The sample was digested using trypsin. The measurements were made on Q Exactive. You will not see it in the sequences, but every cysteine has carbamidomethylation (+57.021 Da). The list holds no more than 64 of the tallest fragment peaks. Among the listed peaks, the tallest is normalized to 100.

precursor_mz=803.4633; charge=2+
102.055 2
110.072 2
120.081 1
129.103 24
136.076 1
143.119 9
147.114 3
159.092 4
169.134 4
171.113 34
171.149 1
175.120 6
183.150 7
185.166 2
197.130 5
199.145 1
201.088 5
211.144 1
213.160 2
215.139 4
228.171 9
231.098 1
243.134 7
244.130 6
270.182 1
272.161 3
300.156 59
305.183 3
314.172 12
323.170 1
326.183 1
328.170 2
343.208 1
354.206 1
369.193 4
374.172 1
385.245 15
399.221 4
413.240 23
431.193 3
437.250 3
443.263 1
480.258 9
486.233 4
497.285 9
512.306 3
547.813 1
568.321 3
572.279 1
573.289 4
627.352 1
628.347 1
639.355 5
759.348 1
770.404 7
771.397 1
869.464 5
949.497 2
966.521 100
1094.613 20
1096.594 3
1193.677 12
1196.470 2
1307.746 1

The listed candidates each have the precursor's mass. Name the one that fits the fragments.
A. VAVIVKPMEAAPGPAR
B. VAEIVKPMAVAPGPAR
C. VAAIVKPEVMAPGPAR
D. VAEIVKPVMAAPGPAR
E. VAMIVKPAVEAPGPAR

Choice D (VAEIVKPVMAAPGPAR).

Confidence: 99%
Interpreted peaks: imm. E 102.055, a2 143.119, int. PV-CO 169.134, b2 171.113, y1 175.120, int. IV-CO 185.166, int. PV 197.130, int. AE 201.088, int. IV 213.160, int. EI-CO 215.139, int. VK 228.171, int. EI 243.134, a3 272.161, b3 300.156, int. AEI 314.172, int. APGP 323.170, y3-NH3 326.183, int. PVM 328.170, y3 343.208, a4 385.245, b4 413.240, y5-NH3 480.258, y5 497.285, b5 512.306, y11^2 547.813, y6 568.321, y7 639.355, y8 770.404, y9 869.464, y10-NH3 949.497, y10 966.521, y11 1094.613, y12 1193.677